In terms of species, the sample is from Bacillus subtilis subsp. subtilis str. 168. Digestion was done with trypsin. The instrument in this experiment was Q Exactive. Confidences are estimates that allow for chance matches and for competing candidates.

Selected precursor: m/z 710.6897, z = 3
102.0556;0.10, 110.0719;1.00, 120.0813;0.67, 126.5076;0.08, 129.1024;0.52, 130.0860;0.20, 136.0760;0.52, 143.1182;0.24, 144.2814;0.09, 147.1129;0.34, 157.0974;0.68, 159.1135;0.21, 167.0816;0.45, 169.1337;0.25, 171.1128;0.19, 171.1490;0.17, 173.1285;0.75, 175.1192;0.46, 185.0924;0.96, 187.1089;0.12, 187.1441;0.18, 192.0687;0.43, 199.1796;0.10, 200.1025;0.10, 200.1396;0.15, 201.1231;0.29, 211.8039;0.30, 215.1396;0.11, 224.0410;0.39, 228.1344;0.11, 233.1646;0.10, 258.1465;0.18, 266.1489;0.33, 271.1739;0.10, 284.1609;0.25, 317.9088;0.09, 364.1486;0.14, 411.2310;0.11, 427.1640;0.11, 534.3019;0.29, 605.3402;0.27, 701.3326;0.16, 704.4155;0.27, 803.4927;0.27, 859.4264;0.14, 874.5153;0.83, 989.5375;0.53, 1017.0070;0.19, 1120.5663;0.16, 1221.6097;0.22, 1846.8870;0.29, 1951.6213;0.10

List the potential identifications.
1. PSVESFELDHN[+0.9840]AVVAPYVR: 0.99

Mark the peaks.
110.0719 -> Imm-H, 185.0924 -> b2, 874.5153 -> y8, 157.0974 -> a2, 120.0813 -> Imm-F, 989.5375 -> y9, 136.0760 -> Imm-Y, 175.1192 -> y1, 167.0816 -> b2-H2O, 266.1489 -> b3-H2O, 1846.8870 -> y16, 534.3019 -> y4, 803.4927 -> y7, 704.4155 -> y6, 605.3402 -> y5, 284.1609 -> b3, 143.1182 -> int AV-CO, 159.1135 -> int SV-CO, 171.1128 -> int AV, 1017.0070 -> y18 2+, 364.1486 -> int ESF, 859.4264 -> y15 2+, 187.1089 -> int SV, 102.0556 -> Imm-E

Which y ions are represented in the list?
y1, y4, y5, y6, y7, y8, y9, y15, y16 and y18.

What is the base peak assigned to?
It is Imm-H at m/z 110.0719: the immonium ion of histidine.